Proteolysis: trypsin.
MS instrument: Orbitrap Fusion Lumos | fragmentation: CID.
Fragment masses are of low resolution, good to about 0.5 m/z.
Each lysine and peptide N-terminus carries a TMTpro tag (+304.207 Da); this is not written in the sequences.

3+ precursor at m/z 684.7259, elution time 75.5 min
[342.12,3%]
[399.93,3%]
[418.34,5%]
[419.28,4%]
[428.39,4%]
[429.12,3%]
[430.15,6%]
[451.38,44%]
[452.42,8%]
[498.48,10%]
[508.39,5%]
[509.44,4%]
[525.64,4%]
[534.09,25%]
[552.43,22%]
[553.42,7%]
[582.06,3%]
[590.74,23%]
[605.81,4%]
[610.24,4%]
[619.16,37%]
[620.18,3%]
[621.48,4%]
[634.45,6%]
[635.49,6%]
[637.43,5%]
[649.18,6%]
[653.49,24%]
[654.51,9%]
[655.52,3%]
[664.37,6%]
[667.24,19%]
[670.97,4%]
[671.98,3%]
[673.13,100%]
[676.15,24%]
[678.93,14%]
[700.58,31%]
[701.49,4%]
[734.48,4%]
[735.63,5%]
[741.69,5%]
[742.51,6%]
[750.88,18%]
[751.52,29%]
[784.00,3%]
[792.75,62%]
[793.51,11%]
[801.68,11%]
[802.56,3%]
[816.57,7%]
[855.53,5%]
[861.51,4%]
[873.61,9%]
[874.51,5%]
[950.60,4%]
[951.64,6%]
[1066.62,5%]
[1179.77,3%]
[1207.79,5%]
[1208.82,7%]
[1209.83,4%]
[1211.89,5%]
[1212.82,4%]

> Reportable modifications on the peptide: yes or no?
No reportable modification.

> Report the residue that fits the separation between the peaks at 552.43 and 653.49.
The step is 101.06; threonine (T) has residue mass 101.05 and matches it.

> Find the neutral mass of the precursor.
(m/z − 1.00728) × 3 = 2051.156 Da.

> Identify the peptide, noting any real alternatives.
LTTNNFALGYTTK [almost certain, 99%]

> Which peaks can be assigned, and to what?
- y1 +K, 451.38
- y2 +T, 552.43
- y3 +T, 653.49
- y4 +Y, 816.57
- y5 +G, 873.61
- b1 +L, 418.34
- b4 +TTN, 734.48
- b6^2+ +NF, 498.48
- b7 +A, 1066.62
- b7^2+, 534.09
- b8 +L, 1179.77
- b8^2+, 590.74
- b9^2+ +G, 619.16
- b10^2+ +Y, 700.58
- b11^2+ +T, 750.88
- b12^2+ +T, 801.68
- y5-18, 855.53
- b12-18^2+, 792.75
- p-18^3+, 678.93
- y1 13C, 452.42
- y2 13C, 553.42
- y3 13C, 654.51
- y5 13C, 874.51

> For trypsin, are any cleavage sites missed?
The peptide contains none.

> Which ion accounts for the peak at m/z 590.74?
m/z: 590.74 | Ion: b8^2+ | Description: the first 8 residues (LTTNNFAL), charge 2+

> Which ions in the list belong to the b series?
b1, b4, b6, b7, b8, b9, b10, b11 and b12.

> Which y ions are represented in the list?
y1, y2, y3, y4 and y5.